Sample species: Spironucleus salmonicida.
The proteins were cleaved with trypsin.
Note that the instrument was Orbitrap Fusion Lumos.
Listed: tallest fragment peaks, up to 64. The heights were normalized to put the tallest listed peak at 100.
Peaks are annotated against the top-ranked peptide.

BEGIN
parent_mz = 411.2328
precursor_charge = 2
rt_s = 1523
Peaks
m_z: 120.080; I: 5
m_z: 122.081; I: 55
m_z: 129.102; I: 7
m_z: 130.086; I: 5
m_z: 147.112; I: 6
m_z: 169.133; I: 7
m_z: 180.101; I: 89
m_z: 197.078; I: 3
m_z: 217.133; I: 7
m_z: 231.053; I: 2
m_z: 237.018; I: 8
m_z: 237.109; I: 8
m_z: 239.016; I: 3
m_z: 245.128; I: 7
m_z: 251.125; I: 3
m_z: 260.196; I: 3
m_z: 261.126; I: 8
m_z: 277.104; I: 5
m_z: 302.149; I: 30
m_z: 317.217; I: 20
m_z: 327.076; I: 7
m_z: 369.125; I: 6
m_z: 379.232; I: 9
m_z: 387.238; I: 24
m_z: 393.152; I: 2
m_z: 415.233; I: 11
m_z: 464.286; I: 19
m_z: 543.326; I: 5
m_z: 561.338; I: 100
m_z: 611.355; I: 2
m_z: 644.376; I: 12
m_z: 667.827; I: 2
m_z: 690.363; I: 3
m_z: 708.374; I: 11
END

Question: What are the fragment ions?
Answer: 120.08: F immonium | 129.10: y1-H2O | 130.09: y1-NH3 | 147.11: y1 | 260.20: y2 | 261.13: b2 | 302.15: int PFG | 317.22: y3 | 379.23: precursor-CH4SO++ | 415.23: int PFGL | 464.29: y4 | 561.34: y5 | 611.36: b6-CH4SO | 644.38: y6-CH4SO | 708.37: y6

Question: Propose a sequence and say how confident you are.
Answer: IM(ox)PFGLK
Probability correct: 99%

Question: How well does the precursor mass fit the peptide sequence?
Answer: By calculation the m/z is 411.2331, which means an error of -0.8 ppm.

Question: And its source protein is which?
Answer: Uncharacterized protein (SS50377_25606, A0A9P8LNL7), residues 1285 to 1291 (shared; other genes: 9).